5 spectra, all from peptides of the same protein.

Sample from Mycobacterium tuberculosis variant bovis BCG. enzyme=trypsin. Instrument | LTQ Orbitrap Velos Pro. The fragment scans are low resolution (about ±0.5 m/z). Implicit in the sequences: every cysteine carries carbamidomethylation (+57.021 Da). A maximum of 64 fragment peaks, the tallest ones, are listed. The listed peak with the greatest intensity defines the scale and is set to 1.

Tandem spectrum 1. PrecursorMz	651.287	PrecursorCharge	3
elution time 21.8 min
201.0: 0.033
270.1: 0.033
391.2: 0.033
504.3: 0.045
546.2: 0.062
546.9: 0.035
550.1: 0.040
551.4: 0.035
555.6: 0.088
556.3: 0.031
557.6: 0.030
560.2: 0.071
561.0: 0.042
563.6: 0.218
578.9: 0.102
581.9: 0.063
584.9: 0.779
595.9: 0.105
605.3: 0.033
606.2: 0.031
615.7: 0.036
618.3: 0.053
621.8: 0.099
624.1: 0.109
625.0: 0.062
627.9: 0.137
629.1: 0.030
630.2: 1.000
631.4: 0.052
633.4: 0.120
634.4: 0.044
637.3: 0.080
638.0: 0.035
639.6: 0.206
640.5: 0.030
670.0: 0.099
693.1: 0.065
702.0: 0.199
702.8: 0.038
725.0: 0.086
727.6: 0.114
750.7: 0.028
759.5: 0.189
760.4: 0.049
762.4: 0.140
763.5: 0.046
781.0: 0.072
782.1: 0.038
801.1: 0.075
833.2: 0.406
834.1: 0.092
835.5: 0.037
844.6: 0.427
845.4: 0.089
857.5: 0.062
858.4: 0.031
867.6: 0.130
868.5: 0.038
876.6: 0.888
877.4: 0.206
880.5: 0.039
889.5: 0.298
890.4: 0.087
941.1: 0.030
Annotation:
201.0 b2
391.2 y3
504.3 y4
550.1 b5
584.9 y14+++
595.9 b10++
627.9 y15+++
633.4 y5
634.4 y5 iso1
702.0 y11++
725.0 b12++
759.5 y12++
762.4 y6
763.5 y6 iso1
833.2 y13++
867.6 y14-H2O++
876.6 y14++
889.5 b15++
941.1 y15++
Sequence: AESFDEM[+15.9949]RHAEEITDR (near certain, 99%)

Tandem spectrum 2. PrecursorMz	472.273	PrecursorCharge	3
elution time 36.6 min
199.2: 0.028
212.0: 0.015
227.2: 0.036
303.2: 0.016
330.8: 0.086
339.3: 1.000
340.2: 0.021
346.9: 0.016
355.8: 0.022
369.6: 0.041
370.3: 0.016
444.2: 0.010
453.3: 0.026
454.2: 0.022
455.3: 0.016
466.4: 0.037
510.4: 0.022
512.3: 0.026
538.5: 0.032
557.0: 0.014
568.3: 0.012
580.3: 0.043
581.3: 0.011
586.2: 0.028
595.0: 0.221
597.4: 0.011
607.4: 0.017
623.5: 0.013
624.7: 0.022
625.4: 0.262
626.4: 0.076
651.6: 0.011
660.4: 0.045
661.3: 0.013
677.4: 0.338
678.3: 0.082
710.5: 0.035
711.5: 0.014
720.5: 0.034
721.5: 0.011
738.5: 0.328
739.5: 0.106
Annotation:
199.2 a2
227.2 b2
339.3 y5++
453.3 b4
538.5 y9++
580.3 y4
581.3 y4 iso1
595.0 y10++
625.4 b6
626.4 b6 iso1
660.4 y5-NH3
661.3 y5-NH3 iso1
677.4 y5
678.3 y5 iso1
720.5 b7-H2O
721.5 b7-H2O iso1
738.5 b7
739.5 b7 iso1
Sequence: ILLLDGLPNYQR (near certain, 99%)

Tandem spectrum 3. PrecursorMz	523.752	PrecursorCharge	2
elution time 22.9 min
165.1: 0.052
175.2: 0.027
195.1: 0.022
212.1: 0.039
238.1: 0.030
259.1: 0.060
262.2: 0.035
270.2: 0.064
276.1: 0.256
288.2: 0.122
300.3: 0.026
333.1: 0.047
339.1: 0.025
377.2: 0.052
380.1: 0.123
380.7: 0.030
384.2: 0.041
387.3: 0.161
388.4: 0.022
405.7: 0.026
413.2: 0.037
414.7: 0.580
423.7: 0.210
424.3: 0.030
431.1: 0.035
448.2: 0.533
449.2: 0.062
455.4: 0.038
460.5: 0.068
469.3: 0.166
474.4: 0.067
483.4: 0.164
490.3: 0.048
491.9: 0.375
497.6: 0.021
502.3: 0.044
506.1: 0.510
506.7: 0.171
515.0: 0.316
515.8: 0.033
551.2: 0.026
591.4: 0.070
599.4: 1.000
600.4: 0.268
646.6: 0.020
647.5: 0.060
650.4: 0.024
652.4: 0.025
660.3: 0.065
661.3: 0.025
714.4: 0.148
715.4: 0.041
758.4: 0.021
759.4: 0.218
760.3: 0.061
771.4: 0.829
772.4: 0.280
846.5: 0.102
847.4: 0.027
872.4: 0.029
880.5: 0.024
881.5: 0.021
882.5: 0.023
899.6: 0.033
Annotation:
175.2 y1
259.1 b2-NH3
270.2 y2-H2O
276.1 b2
288.2 y2
333.1 b3
387.3 y3
388.4 y3 iso1
431.1 b4-NH3
448.2 b4
449.2 b4 iso1
502.3 y4
515.0 prec-H2O++
599.4 y5
600.4 y5 iso1
660.3 b6
661.3 b6 iso1
714.4 y6
715.4 y6 iso1
759.4 b7
760.3 b7 iso1
771.4 y7
772.4 y7 iso1
872.4 b8
882.5 y8-NH3
899.6 y8
Sequence: M[+15.9949]QGDPDVLR (near certain, 99%)

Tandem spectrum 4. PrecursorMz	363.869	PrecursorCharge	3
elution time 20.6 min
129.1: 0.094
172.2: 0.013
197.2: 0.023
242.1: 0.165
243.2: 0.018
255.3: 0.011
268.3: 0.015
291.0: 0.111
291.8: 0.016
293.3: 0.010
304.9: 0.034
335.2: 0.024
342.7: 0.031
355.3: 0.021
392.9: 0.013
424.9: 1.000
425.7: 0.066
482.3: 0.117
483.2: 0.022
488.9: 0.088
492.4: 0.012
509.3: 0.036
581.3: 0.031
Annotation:
242.1 y3++ or b2
291.0 y4++
304.9 b6++
335.2 y2
424.9 y7++
482.3 y3
483.2 y3 iso1
488.9 y8++
509.3 b5
581.3 y4
Sequence: LKPGIVM[+15.9949]CR (near certain, 99%)

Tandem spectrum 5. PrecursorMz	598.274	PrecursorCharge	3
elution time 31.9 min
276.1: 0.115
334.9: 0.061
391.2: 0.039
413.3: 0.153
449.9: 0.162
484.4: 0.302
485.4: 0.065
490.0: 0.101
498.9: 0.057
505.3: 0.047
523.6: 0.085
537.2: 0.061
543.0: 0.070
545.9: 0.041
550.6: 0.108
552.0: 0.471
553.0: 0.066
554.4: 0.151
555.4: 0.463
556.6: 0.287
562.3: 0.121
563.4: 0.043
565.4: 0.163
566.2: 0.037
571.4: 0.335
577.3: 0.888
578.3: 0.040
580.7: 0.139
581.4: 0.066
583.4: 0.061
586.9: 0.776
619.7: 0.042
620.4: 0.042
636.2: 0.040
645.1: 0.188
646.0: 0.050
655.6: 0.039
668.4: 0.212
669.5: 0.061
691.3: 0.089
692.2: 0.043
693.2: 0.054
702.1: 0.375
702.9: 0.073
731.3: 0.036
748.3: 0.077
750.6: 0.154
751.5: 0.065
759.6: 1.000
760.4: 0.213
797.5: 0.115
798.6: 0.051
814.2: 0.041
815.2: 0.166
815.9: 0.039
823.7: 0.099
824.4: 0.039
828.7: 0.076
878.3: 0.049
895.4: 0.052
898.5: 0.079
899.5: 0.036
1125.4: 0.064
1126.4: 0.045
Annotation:
276.1 b2 or y2
334.9 y6++
391.2 b3
413.3 y3
449.9 y8++
484.4 y4
485.4 y4 iso1
490.0 b8-H2O++
498.9 b8++
505.3 b4
523.6 y9++
552.0 y10++
554.4 b9-H2O++
555.4 y5
645.1 y11++
668.4 y6
669.5 y6 iso1
691.3 b5
692.2 b5 iso1
702.1 y12++
731.3 b6-NH3
748.3 b6
750.6 b13-H2O++ or y13-H2O++
759.6 y13++ or b13++
797.5 y7
798.6 y7 iso1
823.7 y14++
878.3 b7-NH3
895.4 b7
898.5 y8
899.5 y8 iso1
1125.4 b9
1126.4 b9 iso1
Sequence: M[+15.9949]QDNWGFTELAAHTR (near certain, 99%)

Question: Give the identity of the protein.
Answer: Bacterioferritin BfrA (bfr, P9WPQ9).

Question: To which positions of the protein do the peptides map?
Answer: MQGDPDVLR (1-9), MQDNWGFTELAAHTR (31-45), AESFDEMRHAEEITDR (46-61), ILLLDGLPNYQR (62-73), LKPGIVMCR (101-109).

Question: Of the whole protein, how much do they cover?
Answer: Coverage 38% (61/159 residues).